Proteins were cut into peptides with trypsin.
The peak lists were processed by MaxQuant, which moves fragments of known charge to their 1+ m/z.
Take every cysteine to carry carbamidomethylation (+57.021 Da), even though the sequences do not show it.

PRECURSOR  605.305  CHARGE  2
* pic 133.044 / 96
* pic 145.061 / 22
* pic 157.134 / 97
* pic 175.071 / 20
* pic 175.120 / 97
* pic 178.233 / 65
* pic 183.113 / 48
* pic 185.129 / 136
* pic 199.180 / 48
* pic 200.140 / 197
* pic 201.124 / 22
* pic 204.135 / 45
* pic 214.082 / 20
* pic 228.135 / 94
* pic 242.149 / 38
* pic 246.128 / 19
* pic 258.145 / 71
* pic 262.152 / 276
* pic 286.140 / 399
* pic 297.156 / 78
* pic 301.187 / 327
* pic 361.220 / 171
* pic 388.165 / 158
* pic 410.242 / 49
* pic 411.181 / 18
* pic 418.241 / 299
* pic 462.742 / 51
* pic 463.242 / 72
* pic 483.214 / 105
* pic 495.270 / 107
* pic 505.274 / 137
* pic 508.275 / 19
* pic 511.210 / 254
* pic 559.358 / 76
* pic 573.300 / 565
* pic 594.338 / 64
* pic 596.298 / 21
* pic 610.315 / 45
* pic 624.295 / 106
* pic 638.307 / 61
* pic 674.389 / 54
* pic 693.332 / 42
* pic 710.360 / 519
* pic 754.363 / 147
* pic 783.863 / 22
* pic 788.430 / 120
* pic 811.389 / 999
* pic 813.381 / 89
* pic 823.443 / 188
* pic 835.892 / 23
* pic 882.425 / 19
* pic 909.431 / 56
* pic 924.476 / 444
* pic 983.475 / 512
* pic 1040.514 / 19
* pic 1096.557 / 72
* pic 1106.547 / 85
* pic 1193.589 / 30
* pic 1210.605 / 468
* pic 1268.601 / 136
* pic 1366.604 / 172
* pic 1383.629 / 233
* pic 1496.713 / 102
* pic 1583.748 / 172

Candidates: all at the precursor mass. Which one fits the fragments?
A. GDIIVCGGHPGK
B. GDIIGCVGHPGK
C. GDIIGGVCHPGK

B: GDIIGCVGHPGK. Matched b and y ion counts: 8 for A, 10 for B and 8 for C.

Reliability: high, 99%
Identified fragments: 133.044 is C(cam) immonium, 145.061 is a2, 204.135 is y2, 258.145 is a3, 286.140 is b3, 301.187 is y3, 462.742 is y9(2+), 495.270 is y5, 594.338 is y6, 596.298 is p-H2O(2+), 754.363 is y7, 811.389 is y8, 909.431 is b9, 924.476 is y9